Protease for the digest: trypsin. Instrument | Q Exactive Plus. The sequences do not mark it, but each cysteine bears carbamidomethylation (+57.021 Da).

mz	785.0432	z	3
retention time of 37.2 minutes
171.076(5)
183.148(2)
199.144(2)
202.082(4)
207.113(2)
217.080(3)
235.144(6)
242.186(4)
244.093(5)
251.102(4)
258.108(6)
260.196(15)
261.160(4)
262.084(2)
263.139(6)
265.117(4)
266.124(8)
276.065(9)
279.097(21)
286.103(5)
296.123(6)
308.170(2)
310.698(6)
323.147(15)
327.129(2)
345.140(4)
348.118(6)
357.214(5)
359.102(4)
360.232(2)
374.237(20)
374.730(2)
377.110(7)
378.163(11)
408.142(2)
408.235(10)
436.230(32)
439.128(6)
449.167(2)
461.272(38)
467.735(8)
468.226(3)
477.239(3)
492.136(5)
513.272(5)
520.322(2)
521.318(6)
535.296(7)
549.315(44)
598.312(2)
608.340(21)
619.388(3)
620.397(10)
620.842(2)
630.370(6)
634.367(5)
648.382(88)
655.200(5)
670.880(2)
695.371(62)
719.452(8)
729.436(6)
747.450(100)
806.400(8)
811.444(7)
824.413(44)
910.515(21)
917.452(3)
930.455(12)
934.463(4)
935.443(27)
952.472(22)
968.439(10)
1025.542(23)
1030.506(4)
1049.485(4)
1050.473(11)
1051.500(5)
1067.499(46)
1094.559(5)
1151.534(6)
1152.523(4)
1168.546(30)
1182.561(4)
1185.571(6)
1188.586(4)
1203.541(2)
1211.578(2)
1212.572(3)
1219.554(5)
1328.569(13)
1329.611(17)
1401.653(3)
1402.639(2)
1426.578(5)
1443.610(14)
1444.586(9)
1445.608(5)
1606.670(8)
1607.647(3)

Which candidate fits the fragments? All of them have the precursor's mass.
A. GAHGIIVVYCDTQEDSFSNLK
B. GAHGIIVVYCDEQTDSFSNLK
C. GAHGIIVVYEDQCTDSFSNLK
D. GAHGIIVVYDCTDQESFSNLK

D, which is GAHGIIVVYDCTDQESFSNLK.

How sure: 99%
Identified fragments: 260.196 y2; 374.237 y3; 461.272 y4; 608.340 y5; 695.371 y6; 824.413 y7; 952.472 y8; 1067.499 y9; 1168.546 y10; 1328.569 y11; 1443.610 y12; 1606.670 y13; 266.124 b3; 323.147 b4; 436.230 b5; 549.315 b6; 648.382 b7; 747.450 b8; 910.515 b9; 1025.542 b10; 513.272 b10^2; 1185.571 b11; 1401.653 b13; 242.186 y2-H2O; 357.214 y3-NH3; 806.400 y7-H2O; 934.463 y8-H2O; 935.443 y8-NH3; 467.735 y8-H2O^2; 468.226 y8-NH3^2; 1049.485 y9-H2O; 1050.473 y9-NH3; 1426.578 y12-NH3; 630.370 b7-H2O; 729.436 b8-H2O; 408.235 a5; 521.318 a6; 719.452 a8; 199.144 VV internal; 202.082 SN internal; 217.080 TD internal; 235.144 VY-CO internal; 244.093 DQ internal; 251.102 YD-CO internal; 258.108 QE internal; 262.084 CT internal; 263.139 VY internal; 276.065 DC internal; 279.097 YD internal; 308.170 HGI internal; 327.129 TDQ-H2O internal; 345.140 TDQ internal; 359.102 DCT-H2O internal; 377.110 DCT internal; 378.163 VYD internal; 439.128 YDC internal; 492.136 DCTD internal